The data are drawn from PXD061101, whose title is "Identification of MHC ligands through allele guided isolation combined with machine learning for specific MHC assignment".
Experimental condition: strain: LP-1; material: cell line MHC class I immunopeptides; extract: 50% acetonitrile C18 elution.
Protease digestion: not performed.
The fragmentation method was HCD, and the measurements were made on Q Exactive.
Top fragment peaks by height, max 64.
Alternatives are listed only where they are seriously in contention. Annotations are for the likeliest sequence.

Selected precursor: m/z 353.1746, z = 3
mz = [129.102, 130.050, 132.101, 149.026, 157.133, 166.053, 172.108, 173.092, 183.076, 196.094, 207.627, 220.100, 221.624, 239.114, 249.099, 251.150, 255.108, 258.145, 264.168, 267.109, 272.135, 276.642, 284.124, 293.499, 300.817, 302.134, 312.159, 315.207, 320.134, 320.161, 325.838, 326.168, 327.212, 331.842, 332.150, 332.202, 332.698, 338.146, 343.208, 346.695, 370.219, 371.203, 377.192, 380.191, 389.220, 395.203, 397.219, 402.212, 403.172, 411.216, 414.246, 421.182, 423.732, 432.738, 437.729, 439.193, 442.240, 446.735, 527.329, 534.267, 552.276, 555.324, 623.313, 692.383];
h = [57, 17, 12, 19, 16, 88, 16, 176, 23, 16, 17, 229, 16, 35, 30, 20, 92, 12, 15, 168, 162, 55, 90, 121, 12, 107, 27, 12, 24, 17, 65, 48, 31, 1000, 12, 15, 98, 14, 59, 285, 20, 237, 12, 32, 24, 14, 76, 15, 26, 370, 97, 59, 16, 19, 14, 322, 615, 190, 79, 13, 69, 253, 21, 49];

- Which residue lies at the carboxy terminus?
  It is methionine (M).

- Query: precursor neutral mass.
  A neutral mass of 1056.502 Da follows from (m/z − 1.00728) × 3.

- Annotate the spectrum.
  y1 166.05, b2 272.14, b3 371.20, b4 442.24, b4 2+ 221.62, b5 555.32, b6 692.38, b6 2+ 346.70, b7 2+ 411.22, b8 2+ 446.74, y2-CH4SO 173.09, y3-CH4SO 302.13, y4-CH4SO 439.19, y5-CH4SO 552.28, y6-CH4SO 623.31, b2-NH3 255.11, b7-H2O 2+ 402.21, b8-H2O 2+ 437.73, a3 343.21, a4 414.25, a5 527.33, p-CH4SO 3+ 331.84, int. HE-CO 239.11, int. HE-H2O 249.10, int. IH 251.15, int. HE 267.11, int. HEA-H2O 320.13, int. RVA 327.21, int. HEA 338.15, int. IHE 380.19

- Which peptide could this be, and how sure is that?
  DRVAIHEAM(+15.99)
Conf.: high
Other contenders: nothing close

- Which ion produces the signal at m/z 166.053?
  mz=166.053; ion=y1; description=the last residue (M), charge 1+

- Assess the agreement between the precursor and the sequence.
  A theoretical m/z of 353.1747 puts the error at -0.2 ppm.

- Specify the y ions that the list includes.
  y1.